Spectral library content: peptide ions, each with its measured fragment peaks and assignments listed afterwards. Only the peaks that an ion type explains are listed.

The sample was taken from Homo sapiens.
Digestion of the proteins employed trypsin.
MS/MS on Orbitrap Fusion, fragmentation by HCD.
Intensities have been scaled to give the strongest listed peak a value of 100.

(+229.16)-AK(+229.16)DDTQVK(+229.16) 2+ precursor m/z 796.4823
230.17	100	cleaved tag
273.21	6	a(1)
301.21	6	b(1)
376.27	47	y(1)
444.76	7	b(4)++
475.34	9	y(2)
559.32	9	b(6)++
603.41	6	y(3)
658.47	7	b(2)
704.45	27	y(4)
773.49	20	b(3)
787.48	11	p-H2O++
819.48	10	y(5)
888.51	38	b(4)
934.51	6	y(6)
989.57	5	b(5)
1117.61	13	b(6)
1216.70	10	b(7)
P(correct): 99%